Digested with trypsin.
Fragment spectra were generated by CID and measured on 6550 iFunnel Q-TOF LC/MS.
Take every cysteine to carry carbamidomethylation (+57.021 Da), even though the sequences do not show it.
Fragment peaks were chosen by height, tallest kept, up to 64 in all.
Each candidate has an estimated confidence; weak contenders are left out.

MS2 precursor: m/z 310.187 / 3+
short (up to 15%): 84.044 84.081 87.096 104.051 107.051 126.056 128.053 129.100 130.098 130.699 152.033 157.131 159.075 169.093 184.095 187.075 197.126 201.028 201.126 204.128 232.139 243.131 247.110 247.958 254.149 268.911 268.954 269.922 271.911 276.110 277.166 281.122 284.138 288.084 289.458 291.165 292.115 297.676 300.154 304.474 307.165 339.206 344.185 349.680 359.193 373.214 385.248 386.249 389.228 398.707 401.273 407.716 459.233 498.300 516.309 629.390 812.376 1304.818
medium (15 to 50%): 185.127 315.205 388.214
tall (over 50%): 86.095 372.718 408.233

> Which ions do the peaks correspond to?
- 291.165: y3
- 388.214: y4
- 516.309: y5
- 629.390: y6
- 315.205: y6 2+
- 372.718: y7 2+
- 408.233: y8 2+
- 185.127: b2
- 300.154: b3
- 129.100: y1-H2O
- 498.300: y5-H2O
- 157.131: a2
- 84.081: immonium K-NH3
- 86.095: immonium L/I

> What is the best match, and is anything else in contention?
  LADLKPSGK [very strong, 99%]

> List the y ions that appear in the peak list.
y3, y4, y5, y6, y7 and y8.

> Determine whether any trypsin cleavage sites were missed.
Count: 0.